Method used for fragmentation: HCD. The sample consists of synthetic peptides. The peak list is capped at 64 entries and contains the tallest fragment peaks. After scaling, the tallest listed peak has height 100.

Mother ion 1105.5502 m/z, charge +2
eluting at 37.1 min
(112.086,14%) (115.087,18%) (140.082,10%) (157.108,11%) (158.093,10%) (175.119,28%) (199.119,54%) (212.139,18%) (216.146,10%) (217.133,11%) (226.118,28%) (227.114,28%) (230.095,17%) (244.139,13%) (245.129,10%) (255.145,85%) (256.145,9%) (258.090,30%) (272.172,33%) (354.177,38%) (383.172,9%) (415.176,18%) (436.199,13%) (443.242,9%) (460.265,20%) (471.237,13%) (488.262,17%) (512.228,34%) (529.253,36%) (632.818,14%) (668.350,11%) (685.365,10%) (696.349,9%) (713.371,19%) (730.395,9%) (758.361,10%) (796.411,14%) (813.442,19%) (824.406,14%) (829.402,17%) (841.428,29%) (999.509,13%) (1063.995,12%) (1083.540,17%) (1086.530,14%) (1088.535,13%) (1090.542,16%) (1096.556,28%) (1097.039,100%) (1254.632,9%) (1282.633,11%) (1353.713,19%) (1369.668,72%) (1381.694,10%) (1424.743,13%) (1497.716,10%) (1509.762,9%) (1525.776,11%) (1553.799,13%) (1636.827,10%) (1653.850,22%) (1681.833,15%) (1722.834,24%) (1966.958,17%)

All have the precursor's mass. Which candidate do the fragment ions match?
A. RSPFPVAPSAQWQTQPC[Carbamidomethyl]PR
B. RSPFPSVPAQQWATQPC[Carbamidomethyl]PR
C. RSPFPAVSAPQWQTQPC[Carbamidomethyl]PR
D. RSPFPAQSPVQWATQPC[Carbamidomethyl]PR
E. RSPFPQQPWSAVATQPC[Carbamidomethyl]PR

Candidate E: RSPFPQQPWSAVATQPC[Carbamidomethyl]PR. Count the b and y ions that match: 11 for A, 13 for B, 11 for C, 13 for D and 19 for E.

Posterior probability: 0.99
Assigned peaks: y1 +R 175.119 | y2 +P 272.172 | y4 +PC[Carbamidomethyl] 529.253 | y6 +TQ 758.361 | y7 +A 829.402 | y9 +AV 999.509 | y10 +S 1086.530 | y12 +PW 1369.668 | y13 +Q 1497.716 | y15 +PQ 1722.834 | y17 +PF 1966.958 | b2 +RS 244.139 | b4 +PF 488.262 | b6 +PQ 713.371 | b7 +Q 841.428 | b11 1282.633 | b12 +V 1381.694 | b14 +AT 1553.799 | b15 +Q 1681.833 | y1-H2O 157.108 | y1-NH3 158.093 | y2-NH3 255.145 | y3-NH3 415.176 | y4-NH3 512.228 | b2-NH3 227.114 | b4-NH3 471.237 | b6-NH3 696.349 | b7-NH3 824.406 | b11-H2O²⁺ 632.818 | a2 216.146 | a4 460.265 | a11 1254.632 | a12 1353.713 | a15 1653.850 | precursor-H2O²⁺ 1096.556 | precursor-NH3²⁺ 1097.039 | int PF-CO 217.133 | int PQ 226.118 | int PC[Carbamidomethyl]-CO 230.095 | int PF 245.129 | int PC[Carbamidomethyl] 258.090 | int PQQ 354.177 | immonium R-NH3 112.086